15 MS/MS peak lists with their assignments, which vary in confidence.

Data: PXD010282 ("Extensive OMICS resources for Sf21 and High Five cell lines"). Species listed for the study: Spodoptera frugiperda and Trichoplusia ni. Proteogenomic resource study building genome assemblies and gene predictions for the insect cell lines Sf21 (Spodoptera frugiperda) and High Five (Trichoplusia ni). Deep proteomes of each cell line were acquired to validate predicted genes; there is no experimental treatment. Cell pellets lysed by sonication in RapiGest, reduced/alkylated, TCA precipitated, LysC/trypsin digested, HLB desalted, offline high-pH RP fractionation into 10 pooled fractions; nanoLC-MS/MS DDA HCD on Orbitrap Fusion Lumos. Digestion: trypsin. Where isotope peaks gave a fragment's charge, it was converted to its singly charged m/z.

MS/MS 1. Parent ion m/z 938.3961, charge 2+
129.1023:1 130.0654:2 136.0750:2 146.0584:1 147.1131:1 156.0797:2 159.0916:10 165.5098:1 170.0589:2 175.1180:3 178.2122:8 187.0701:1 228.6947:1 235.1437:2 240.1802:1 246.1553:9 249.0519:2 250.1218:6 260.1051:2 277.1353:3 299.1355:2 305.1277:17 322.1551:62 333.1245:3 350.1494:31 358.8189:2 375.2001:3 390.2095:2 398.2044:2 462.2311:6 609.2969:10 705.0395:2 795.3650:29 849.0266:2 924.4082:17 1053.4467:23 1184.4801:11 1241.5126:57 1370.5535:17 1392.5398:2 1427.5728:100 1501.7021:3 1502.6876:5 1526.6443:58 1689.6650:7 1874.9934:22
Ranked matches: unidentified

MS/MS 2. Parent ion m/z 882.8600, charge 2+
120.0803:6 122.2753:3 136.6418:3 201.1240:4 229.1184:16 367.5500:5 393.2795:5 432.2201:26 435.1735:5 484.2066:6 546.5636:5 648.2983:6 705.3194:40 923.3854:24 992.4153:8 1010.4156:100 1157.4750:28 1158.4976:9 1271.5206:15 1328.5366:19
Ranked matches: not identified

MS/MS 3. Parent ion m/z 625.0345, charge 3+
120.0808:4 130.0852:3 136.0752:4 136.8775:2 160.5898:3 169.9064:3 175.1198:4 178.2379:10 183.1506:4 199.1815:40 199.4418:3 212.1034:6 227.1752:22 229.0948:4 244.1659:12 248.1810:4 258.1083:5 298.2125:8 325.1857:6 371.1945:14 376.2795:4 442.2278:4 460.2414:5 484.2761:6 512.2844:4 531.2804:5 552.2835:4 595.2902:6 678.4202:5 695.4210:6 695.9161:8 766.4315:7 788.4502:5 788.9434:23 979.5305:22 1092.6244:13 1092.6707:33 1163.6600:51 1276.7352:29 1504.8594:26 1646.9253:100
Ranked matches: unidentified

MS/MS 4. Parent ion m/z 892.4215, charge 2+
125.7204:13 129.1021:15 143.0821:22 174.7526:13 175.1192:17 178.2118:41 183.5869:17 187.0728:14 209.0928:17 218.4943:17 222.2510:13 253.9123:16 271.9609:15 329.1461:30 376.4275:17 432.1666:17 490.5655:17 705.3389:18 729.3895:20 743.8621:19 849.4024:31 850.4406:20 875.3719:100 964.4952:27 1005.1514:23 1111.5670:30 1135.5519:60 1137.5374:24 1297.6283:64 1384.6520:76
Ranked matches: no peptide assigned

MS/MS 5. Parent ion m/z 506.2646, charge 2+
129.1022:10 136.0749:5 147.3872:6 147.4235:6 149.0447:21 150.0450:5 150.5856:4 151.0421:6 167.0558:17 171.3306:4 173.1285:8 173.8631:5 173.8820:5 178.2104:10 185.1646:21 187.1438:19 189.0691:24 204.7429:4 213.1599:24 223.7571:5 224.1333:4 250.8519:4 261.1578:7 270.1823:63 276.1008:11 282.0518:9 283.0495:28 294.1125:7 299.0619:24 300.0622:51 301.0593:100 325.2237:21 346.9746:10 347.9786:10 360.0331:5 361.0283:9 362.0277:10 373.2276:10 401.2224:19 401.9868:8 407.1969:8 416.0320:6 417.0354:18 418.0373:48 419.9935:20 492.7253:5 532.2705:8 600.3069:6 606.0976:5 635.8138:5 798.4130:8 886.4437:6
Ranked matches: no peptide assigned

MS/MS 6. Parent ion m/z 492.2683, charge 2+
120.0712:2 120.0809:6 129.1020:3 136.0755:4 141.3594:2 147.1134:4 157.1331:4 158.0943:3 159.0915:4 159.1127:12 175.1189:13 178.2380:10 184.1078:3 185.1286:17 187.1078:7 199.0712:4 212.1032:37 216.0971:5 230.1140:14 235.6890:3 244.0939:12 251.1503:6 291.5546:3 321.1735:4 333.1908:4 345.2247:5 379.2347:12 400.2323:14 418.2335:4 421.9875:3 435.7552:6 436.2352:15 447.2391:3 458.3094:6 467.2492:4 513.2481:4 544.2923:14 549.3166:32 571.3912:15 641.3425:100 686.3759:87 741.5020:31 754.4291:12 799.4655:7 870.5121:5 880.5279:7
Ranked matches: unidentified

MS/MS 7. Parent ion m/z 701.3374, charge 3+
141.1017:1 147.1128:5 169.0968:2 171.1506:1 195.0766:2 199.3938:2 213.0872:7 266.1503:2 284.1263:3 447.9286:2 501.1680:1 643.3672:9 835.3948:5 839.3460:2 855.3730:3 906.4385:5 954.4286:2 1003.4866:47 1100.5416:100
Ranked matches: not identified

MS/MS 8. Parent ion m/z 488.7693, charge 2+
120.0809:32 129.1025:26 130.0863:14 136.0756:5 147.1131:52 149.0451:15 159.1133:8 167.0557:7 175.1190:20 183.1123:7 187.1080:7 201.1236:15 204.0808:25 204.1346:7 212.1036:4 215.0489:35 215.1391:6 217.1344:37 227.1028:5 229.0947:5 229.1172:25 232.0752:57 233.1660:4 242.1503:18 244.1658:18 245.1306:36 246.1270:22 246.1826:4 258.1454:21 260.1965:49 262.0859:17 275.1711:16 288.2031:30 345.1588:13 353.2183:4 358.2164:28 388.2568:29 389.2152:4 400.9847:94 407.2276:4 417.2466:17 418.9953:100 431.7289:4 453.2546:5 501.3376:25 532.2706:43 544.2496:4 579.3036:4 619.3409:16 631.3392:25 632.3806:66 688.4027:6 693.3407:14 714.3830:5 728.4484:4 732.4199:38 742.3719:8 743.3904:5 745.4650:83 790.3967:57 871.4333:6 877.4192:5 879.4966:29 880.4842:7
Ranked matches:
* AC(cam)LMILQK (0.99)
Modifications: carbamidomethylation on C2
Calculated monoisotopic mass: 975.5245 Da
Precursor error: -0.5 ppm
Fragment ions:
mz,ion
147.1131,y1
275.1711,y2
388.2568,y3
501.3376,y4
632.3806,y5
745.4650,y6
453.2546,y7(2+)
232.0752,b2
345.1588,b3
129.1025,y1-H2O
130.0863,y1-NH3
258.1454,y2-NH3
204.0808,a2
358.2164,int(LMI)

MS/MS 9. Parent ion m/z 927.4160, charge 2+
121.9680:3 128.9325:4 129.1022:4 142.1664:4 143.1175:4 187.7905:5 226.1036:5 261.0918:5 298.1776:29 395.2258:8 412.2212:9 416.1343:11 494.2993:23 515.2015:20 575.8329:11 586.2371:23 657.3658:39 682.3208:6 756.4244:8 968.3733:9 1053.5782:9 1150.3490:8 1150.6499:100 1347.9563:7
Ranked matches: none found

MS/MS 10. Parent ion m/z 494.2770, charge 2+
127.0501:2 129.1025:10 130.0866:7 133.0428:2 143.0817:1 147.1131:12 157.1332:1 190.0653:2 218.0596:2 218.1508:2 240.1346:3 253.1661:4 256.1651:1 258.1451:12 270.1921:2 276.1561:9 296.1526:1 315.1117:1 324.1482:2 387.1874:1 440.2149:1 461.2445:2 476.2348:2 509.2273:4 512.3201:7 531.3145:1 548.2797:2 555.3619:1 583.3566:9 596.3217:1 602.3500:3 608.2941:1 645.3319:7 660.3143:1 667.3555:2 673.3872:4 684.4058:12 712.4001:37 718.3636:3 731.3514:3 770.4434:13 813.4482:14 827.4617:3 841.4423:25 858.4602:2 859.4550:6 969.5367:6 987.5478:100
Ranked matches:
* LRLEAEEK (0.80)
Fragment ions:
mz,ion
147.1131,y1
276.1561,y2
476.2348,y4
718.3636,y6
270.1921,b2
512.3201,b4
583.3566,b5
712.4001,b6
841.4423,b7
129.1025,y1-H2O
130.0866,y1-NH3
258.1451,y2-H2O
387.1874,y3-H2O
253.1661,b2-NH3
555.3619,a5
684.4058,a6
813.4482,a7
987.5478,precursor

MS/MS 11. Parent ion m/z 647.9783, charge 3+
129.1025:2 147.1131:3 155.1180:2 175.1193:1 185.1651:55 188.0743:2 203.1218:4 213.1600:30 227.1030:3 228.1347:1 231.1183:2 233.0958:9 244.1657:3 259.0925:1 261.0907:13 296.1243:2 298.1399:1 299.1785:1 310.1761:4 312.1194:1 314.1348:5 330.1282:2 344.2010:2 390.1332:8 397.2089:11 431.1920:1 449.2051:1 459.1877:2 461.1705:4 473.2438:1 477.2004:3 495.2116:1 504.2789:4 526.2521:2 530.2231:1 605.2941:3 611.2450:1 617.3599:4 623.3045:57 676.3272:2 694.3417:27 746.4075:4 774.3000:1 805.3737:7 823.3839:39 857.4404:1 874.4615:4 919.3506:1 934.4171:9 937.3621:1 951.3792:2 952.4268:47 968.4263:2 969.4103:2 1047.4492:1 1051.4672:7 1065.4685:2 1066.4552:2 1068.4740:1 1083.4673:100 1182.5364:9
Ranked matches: unknown

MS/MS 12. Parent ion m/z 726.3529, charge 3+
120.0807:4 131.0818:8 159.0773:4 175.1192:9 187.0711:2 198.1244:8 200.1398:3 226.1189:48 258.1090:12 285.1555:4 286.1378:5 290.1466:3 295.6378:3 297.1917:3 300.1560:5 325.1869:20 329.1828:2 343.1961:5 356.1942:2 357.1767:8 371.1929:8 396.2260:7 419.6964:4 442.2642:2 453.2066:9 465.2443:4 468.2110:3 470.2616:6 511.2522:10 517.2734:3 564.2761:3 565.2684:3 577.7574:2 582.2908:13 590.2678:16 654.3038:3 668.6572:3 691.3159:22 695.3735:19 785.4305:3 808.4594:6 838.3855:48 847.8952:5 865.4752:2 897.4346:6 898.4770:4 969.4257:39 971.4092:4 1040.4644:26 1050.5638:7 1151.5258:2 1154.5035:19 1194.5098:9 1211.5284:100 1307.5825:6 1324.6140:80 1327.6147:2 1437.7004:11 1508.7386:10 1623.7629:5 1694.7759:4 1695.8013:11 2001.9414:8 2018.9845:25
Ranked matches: no reliable match

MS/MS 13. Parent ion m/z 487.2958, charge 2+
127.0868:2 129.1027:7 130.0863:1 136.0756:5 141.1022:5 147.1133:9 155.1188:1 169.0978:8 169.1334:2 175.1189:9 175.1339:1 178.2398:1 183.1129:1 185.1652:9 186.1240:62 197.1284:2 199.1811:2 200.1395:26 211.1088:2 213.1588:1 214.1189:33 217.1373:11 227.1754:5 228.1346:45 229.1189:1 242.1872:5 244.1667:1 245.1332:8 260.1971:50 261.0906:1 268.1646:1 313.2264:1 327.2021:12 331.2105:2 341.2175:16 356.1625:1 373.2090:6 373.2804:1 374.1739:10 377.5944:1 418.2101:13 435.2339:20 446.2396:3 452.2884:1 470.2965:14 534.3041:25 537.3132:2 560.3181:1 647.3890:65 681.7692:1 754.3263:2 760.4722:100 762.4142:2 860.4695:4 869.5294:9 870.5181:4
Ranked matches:
* NVILVPYR (0.80)
Fragment ions:
mz,ion
175.1189,y1
435.2339,y3
534.3041,y4
647.3890,y5
760.4722,y6
214.1189,b2
327.2021,b3
418.2101,y3-NH3
186.1240,a2
169.1334,int(VP-CO)
185.1652,int(VI-CO)
197.1284,int(VP)
199.1811,int(IL-CO)
213.1588,int(VI)
227.1754,int(IL)
136.0756,immonium Y

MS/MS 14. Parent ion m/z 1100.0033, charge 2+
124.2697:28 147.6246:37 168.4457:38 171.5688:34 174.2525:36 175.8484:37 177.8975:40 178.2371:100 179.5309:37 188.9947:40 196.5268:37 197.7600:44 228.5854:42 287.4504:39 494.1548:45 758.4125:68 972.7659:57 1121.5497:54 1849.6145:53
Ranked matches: unidentified

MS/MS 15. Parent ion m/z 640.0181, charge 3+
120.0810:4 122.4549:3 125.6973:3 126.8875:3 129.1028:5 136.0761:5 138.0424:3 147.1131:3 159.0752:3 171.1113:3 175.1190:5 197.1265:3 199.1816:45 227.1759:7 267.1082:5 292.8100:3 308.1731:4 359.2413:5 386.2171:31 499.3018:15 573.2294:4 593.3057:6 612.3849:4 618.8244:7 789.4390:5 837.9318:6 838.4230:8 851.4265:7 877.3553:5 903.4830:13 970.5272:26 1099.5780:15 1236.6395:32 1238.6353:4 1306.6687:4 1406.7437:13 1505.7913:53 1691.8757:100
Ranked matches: not identified